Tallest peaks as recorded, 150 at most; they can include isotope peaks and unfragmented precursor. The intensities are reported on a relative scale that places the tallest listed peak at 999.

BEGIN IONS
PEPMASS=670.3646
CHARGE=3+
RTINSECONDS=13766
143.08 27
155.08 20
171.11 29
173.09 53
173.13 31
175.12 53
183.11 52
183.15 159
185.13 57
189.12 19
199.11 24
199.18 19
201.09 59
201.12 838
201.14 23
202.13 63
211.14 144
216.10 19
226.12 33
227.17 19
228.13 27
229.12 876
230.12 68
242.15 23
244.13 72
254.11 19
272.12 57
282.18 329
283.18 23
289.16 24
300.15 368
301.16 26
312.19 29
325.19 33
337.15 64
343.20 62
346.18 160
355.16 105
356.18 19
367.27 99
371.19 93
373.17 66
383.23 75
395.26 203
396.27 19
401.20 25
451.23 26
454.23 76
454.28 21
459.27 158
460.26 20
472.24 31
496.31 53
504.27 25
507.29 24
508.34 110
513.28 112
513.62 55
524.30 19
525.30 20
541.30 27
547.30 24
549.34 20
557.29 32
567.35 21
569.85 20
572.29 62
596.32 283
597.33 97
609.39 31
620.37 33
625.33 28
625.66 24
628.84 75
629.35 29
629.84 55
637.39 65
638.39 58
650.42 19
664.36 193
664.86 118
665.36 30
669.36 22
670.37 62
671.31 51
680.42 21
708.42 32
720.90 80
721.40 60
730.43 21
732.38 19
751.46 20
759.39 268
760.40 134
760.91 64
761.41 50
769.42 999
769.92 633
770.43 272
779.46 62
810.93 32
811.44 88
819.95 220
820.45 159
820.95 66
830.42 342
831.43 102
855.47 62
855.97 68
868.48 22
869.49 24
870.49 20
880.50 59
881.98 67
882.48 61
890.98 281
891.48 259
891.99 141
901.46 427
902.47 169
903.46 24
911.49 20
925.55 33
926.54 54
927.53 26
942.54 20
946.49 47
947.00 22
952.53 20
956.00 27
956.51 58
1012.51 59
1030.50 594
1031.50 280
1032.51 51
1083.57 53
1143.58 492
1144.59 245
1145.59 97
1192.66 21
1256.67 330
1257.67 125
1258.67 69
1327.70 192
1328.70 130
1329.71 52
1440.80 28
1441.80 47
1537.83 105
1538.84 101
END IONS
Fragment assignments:
- int(AA), 143.08
- int(AT-H2O), 155.08
- int(LG), 171.11
- int(AT), 173.09
- y1, 175.12
- int(PL-CO), 183.15
- int(LA), 185.13
- int(TP), 199.11
- int(LL-CO), 199.18
- int(EA), 201.09
- a2, 201.12
- a2 iso1, 202.13
- int(PL), 211.14
- int(AAT-H2O), 226.12
- int(LL), 227.17
- b2, 229.12
- b2 iso1, 230.12
- int(AAT), 244.13
- int(EAA-H2O), 254.11
- int(EAA), 272.12
- int(PLA), 282.18
- int(PLA) iso1, 283.18
- y2, 289.16
- b3, 300.15
- b3 iso1, 301.16
- int(TPL), 312.19
- a4, 343.20
- y3, 346.18
- b4, 371.19
- int(EAAT), 373.17
- int(ATPL), 383.23
- int(PLAL), 395.26
- int(PLAL) iso1, 396.27
- y8^2, 451.23
- b5-H2O, 454.23
- y4, 459.27
- b5, 472.24
- int(PLALL), 508.34
- y10^2, 572.29
- y5, 596.32
- y5 iso1, 597.33
- y11^2, 628.84
- y11^2 iso1, 629.35
- int(PLALLE), 637.39
- y12^2, 664.36
- y12^2 iso1, 664.86
- y12^2 iso2, 665.36
- y13^2, 720.90
- y6, 759.39
- y6 iso1, 760.40
- y14-NH3^2, 760.91
- y14-NH3^2 iso1, 761.41
- y14^2, 769.42
- y14^2 iso1, 769.92
- y14^2 iso2, 770.43
- y15-NH3^2, 811.44
- y15^2, 819.95
- y15^2 iso1, 820.45
- y15^2 iso2, 820.95
- y7, 830.42
- y7 iso1, 831.43
- y16^2, 855.47
- y16^2 iso1, 855.97
- y17-H2O^2, 881.98
- y17-H2O^2 iso1, 882.48
- y17^2, 890.98
- y17^2 iso1, 891.48
- y17^2 iso2, 891.99
- y8, 901.46
- y8 iso1, 902.47
- y8 iso2, 903.46
- y18-H2O^2, 946.49
- y9, 1030.50
- y9 iso1, 1031.50
- y9 iso2, 1032.51
- y10, 1143.58
- y10 iso1, 1144.59
- y10 iso2, 1145.59
- y11, 1256.67
- y11 iso1, 1257.67
- y11 iso2, 1258.67
- y12, 1327.70
- y12 iso1, 1328.70
- y12 iso2, 1329.71
- y13, 1440.80
- y13 iso1, 1441.80
- y14, 1537.83
- y14 iso1, 1538.84
Shortlist:
1) VEAATPLALLEAAYHLGNR	99%
Elemental formula: C90H145N25O27 | Calculated monoisotopic mass: 2008.0742 Da | Intensity explained: 86% | Observed mass: 2008.072 Da

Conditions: Sample conditions: organism: Synechococcus; treatment: cyanophage infection. Proteins were digested with trypsin. For these measurements the instrument was Q Exactive and fragmentation was done by HCD.